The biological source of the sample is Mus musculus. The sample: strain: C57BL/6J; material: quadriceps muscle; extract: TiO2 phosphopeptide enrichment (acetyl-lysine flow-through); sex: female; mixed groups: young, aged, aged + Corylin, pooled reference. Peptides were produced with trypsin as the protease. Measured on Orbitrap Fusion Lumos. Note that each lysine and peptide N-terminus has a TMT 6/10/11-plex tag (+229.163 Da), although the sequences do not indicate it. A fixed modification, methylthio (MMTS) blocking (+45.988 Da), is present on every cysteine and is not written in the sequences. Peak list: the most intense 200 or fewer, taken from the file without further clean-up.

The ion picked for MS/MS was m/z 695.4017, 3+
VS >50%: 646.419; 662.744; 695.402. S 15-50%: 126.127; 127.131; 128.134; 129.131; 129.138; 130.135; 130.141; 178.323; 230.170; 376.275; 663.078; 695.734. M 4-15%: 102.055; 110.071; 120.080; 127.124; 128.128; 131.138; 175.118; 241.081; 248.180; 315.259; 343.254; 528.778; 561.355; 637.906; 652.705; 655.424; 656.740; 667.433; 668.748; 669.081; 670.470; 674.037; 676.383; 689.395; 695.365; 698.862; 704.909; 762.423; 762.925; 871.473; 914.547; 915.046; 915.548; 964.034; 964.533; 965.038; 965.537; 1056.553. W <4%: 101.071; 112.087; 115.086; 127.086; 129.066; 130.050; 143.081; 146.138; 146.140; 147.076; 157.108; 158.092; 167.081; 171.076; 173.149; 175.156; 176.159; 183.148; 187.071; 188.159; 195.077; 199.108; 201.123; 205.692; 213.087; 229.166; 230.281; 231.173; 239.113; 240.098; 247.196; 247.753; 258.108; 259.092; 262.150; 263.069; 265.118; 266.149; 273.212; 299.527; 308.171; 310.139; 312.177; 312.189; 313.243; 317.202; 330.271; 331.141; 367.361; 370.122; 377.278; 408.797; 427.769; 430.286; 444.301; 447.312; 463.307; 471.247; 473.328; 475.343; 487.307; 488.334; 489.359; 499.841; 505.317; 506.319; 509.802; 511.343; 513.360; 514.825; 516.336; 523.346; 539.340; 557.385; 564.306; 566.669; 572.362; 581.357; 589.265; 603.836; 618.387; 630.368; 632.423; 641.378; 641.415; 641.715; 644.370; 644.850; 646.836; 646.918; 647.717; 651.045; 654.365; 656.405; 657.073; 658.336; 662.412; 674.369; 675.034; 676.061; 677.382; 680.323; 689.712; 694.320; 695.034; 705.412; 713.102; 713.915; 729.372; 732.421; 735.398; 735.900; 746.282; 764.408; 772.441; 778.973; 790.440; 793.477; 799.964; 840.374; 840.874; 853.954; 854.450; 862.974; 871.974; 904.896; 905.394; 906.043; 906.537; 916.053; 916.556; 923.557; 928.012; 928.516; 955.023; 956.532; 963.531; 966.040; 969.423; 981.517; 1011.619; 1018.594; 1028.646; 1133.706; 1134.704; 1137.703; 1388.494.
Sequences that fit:
1) ITLLW(ox)RPPADDGGAK (0.75)
Neutral mass: 2083.183 Da
Annotated peaks:
- y1, 376.28
- y2, 447.31
- y4, 561.36
- y5, 676.38
- y9, 1056.55
- y9²⁺, 528.78
- y12²⁺, 764.41
- y14²⁺, 871.47
- b1, 343.25
- b2, 444.30
- b3, 557.39
- b4, 670.47
- b6, 1028.65
- b6²⁺, 514.83
- b10²⁺, 704.91
- b11²⁺, 762.42
- y2-NH3, 430.29
- y3-NH3, 487.31
- y8-H2O²⁺, 471.25
- y11-H2O²⁺, 698.86
- b6-NH3, 1011.62
- a1, 315.26
- parent-H2O³⁺, 689.40
- parent³⁺, 695.40
- int. PPA, 266.15
- imm R-NH3, 112.09
- cleaved tag, 230.17
- reporter ion, 126.13
- reporter ion, 127.12
- reporter ion, 127.13
- reporter ion, 128.13
- reporter ion, 128.13
- reporter ion, 129.13
- reporter ion, 129.14
- reporter ion, 130.14
- reporter ion, 130.14
- reporter ion, 131.14
- cleaved tag isotope, 231.17
- y1 isotope, 377.28
- y5 isotope, 677.38
- parent³⁺ isotope, 695.73
- b10²⁺ isotope, 705.41
- b11²⁺ isotope, 762.93
- y14²⁺ isotope, 871.97